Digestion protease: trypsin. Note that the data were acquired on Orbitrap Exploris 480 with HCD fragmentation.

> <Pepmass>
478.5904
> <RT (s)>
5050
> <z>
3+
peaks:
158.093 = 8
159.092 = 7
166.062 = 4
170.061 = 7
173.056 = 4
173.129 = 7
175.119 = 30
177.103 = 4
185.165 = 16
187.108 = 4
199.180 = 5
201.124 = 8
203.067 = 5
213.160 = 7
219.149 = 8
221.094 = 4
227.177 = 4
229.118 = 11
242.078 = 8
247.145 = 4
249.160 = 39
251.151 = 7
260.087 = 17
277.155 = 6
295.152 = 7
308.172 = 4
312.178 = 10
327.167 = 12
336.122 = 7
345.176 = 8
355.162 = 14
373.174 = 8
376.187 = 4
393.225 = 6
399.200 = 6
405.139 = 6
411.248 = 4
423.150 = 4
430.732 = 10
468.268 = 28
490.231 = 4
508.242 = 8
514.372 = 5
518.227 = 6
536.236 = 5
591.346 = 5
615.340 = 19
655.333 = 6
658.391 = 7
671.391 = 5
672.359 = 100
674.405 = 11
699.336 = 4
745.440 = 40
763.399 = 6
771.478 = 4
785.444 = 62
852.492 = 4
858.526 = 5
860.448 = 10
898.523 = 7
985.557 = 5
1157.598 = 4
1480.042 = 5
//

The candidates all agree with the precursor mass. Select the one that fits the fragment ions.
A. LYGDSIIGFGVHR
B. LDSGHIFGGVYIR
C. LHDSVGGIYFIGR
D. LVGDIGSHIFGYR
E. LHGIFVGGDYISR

Answer: A (LYGDSIIGFGVHR).

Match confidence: 0.99
Peak identities: 175.119 (y1); 312.178 (y2); 411.248 (y3); 468.268 (y4); 615.340 (y5); 308.172 (y5^2); 672.359 (y6); 785.444 (y7); 393.225 (y7^2); 898.523 (y8); 985.557 (y9); 1157.598 (y11); 277.155 (b2); 536.236 (b5); 158.093 (y1-17); 295.152 (y2-17); 655.333 (y6-17); 518.227 (b5-18); 249.160 (a2); 508.242 (a5); 173.056 (GD internal); 173.129 (SI-28 internal); 199.180 (II-28 internal); 201.124 (SI internal); 203.067 (DS internal); 221.094 (YG internal); 227.177 (II internal); 242.078 (GDS-18 internal); 260.087 (GDS internal); 373.174 (GDSI internal); 423.150 (YGDS internal)